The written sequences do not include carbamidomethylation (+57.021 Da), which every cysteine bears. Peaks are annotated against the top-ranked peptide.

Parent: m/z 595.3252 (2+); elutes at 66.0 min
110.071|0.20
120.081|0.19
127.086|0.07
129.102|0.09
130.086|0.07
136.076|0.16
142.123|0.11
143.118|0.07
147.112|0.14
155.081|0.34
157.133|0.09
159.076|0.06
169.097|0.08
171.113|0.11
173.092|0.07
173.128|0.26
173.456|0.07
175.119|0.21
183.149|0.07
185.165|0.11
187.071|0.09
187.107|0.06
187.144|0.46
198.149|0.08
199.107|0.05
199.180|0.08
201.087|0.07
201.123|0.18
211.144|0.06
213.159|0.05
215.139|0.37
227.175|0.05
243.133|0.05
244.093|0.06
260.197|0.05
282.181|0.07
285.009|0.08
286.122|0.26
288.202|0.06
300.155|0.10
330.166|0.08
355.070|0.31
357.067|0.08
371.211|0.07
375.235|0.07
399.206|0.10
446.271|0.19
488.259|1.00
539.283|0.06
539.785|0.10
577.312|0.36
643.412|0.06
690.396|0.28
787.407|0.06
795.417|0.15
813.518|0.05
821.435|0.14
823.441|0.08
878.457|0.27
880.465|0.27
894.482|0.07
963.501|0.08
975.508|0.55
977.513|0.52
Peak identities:
127.086	internal PG-CO
155.081	internal PG
159.076	internal AS
171.113	internal TP-CO
173.128	internal SL-CO
175.119	y1
187.144	a2
199.107	internal TP
201.123	internal SL
215.139	b2
286.122	internal PGM
288.202	y2
375.235	y3
399.206	internal PGML
446.271	y4
488.259	y9 2+
577.312	y5
690.396	y6
821.435	y7
878.457	y8
975.508	y9
Potential peptides:
#1 ITPGMLMASLR, confident
Calculated monoisotopic mass: 1188.6359 Da; Bond coverage: 9 of 10; Protein's organism: Escherichia coli; Precursor neutral mass: 1188.636 Da; Residues whose order the peaks leave open: I1-T2

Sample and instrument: Source species: Escherichia coli. E. coli grown in M9 with 12C/13C glucose mixes; TCA-acetone protein extraction, FASP trypsin digestion; UltiMate 3000 nanoLC with Orbitrap Fusion Tribrid, data-dependent acquisition. Sample conditions: material: cells; medium: M9 minimal medium with glucose; extract: TCA-acetone protein extract, FASP tryptic digest; treatment: 13C-glucose labelling; dose: 5% 13C atom abundance. The proteins underwent trypsin digestion. The instrument was Orbitrap Fusion, and the fragmentation method was HCD.